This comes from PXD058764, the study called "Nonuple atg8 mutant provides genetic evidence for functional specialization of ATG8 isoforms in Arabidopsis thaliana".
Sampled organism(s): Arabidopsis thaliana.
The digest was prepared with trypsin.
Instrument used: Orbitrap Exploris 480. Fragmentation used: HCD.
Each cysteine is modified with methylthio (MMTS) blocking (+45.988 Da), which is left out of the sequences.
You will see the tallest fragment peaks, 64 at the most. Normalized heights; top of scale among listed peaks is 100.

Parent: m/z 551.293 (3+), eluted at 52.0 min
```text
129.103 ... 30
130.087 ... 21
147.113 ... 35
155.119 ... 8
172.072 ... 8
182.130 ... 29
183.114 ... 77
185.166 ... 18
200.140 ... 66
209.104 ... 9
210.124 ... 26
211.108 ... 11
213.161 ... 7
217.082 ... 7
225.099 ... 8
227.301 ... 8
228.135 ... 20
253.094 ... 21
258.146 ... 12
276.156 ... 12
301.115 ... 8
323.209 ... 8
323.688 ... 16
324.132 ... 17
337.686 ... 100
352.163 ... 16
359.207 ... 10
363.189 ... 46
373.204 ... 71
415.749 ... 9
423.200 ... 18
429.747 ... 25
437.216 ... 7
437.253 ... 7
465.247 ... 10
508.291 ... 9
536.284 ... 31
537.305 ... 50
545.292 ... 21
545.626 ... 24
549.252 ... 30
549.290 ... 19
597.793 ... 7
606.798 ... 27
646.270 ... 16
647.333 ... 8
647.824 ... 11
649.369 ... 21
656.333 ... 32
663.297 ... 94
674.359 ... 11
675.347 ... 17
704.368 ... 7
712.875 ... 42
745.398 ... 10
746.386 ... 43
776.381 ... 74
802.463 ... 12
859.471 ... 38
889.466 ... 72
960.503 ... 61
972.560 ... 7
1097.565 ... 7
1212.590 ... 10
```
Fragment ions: y1-H2O+ 129.103, y1-NH3+ 130.087, y1+ 147.113, int. NG 172.072, int. VI-CO 185.166, a2+ 200.140, int. HA 209.104, b2-H2O+ 210.124, b2-NH3+ 211.108, int. VI 213.161, int. ES 217.082, int. DH-CO 225.099, b2+ 228.135, int. DH 253.094, y2-H2O+ 258.146, y2+ 276.156, int. NGE 301.115, b3-H2O+ 323.209, int. DHA 324.132, b6-H2O++ 337.686, int. VDH 352.163, y3+ 363.189, b7-H2O++ 373.204, int. VDHA 423.200, b8-H2O++ 429.747, int. DHAL 437.216, int. IVDH 465.247, b5-H2O+ 537.305, p-H2O+++ 545.292, p-H2O+++ 13C 545.626, y5+ 549.252, y10++ 549.290, y11-H2O++ 597.793, y11++ 606.798, y6-NH3+ 646.270, y12-H2O++ 647.333, y12-NH3++ 647.824, y12++ 656.333, y6+ 663.297, b6-H2O+ 674.359, b6-NH3+ 675.347, y13-NH3++ 704.368, y13++ 712.875, b7-H2O+ 745.398, b7-NH3+ 746.386, y7+ 776.381, b8-NH3+ 859.471, y8+ 889.466, y9+ 960.503, b9-NH3+ 972.560, y10+ 1097.565, y11+ 1212.590
Proposed peptide: QVIVDHALINGESEK
How sure: 0.99
Competing matches: none
Formula: C71H118N20O25
Calculated monoisotopic mass: 1650.8577 Da
Share of listed intensity explained: 85%
Neutral mass: 1650.857 Da